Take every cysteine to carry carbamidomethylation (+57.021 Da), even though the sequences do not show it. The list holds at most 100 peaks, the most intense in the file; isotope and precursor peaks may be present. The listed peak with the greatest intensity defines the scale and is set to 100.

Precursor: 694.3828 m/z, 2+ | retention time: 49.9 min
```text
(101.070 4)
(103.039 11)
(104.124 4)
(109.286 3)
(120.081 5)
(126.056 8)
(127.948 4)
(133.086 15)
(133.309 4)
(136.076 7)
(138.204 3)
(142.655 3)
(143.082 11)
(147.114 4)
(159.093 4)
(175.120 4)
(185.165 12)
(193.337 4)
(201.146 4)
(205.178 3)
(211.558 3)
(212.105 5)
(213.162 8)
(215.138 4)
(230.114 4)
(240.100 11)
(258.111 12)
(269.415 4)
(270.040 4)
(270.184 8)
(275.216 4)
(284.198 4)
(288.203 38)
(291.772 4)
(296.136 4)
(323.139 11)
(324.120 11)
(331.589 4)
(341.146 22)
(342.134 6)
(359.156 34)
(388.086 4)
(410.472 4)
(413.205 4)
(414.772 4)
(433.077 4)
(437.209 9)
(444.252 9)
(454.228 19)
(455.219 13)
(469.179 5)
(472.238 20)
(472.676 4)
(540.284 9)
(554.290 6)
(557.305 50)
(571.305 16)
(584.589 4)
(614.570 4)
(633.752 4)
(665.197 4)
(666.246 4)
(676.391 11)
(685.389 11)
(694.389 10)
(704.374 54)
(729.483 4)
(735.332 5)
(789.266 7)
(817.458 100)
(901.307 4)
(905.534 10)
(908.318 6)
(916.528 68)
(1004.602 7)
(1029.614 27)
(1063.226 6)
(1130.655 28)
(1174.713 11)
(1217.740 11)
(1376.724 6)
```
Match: (ac)-QSTLVLFPGDLR 99%
PTMs: acetylation on the N-terminus; Calculated monoisotopic mass: 1386.7507 Da; Share of listed intensity explained: 66%; Cleavages seen: 8 of 11; Source protein: Matrix metalloproteinase-9 (MMP9, P14780); Protein's organism: Homo sapiens; Neutral mass: 1386.751 Da; Order not shown by the fragments: Q1-S2, P8-D10
Ions assigned: 175.12 -> y1 | 288.20 -> y2 | 557.31 -> y5 | 704.37 -> y6 | 817.46 -> y7 | 916.53 -> y8 | 1029.61 -> y9 | 1130.66 -> y10 | 258.11 -> b2 | 359.16 -> b3 | 472.24 -> b4 | 571.31 -> b5 | 540.28 -> y5-NH3 | 240.10 -> b2-H2O | 341.15 -> b3-H2O | 342.13 -> b3-NH3 | 454.23 -> b4-H2O | 455.22 -> b4-NH3 | 554.29 -> b5-NH3 | 143.08 -> a1 | 230.11 -> a2 | 685.39 -> precursor-H2O^2 | 185.17 -> LV-CO internal | 213.16 -> LV internal | 215.14 -> TL internal | 101.07 -> Q immonium | 120.08 -> F immonium

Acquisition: This one is from Homo sapiens. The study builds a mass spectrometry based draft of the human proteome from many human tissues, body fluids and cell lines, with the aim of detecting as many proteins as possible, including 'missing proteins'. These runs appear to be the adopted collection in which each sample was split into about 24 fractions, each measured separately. The peptides result from digestion with trypsin. Ions fragmented via HCD.